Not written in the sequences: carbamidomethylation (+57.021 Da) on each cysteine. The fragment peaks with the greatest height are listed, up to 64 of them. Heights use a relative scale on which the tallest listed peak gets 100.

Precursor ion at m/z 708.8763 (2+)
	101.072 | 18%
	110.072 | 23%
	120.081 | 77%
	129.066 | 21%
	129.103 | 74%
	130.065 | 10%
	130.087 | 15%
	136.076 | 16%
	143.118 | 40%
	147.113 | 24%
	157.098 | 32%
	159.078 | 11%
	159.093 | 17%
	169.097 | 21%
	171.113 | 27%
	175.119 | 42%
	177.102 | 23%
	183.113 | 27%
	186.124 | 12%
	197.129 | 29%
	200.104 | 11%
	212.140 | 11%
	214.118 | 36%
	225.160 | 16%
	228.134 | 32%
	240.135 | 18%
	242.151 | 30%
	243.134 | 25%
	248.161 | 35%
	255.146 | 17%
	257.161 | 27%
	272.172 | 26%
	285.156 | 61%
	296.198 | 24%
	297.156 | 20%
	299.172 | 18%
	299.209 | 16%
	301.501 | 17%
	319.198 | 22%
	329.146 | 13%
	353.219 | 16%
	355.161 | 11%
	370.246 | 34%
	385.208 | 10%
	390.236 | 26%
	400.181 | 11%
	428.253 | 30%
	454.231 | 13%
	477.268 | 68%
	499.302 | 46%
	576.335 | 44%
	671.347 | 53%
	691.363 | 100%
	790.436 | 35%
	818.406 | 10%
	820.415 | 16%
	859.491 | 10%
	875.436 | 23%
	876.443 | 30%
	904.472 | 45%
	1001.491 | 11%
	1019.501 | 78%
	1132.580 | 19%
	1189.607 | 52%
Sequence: AGVGLDNVDVSAATK
ID confidence: 90%
Competing matches: none found
Molecular formula: C59H101N17O23
Calculated monoisotopic mass: 1415.7256 Da
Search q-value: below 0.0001
Protein match: D-3-phosphoglycerate dehydrogenase (serA, A0ABY6IC59)
Species: Streptomyces peucetius
Precursor neutral mass: 1415.738 Da
Order taken from the database: A1-G2
Fragment assignments: [(147.113, "y1"), (248.161, "y2"), (319.198, "y3"), (390.236, "y4"), (477.268, "y5"), (576.335, "y6"), (691.363, "y7"), (790.436, "y8"), (904.472, "y9"), (1019.501, "y10"), (1132.580, "y11"), (1189.607, "y12"), (129.066, "b2"), (228.134, "b3"), (285.156, "b4"), (129.103, "y1-18"), (130.087, "y1-17"), (1001.491, "y10-18"), (101.072, "a2"), (257.161, "a4"), (214.118, "int GVG"), (329.146, "int DNV"), (385.208, "int VGLD"), (400.181, "int GLDN")]

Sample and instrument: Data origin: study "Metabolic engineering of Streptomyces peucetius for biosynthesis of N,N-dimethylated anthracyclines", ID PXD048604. Species sampled: Streptomyces peucetius subsp. caesius. Peptides were produced with trypsin as the protease. The peptide ions were fragmented by HCD; the mass spectrometer was Q Exactive HF.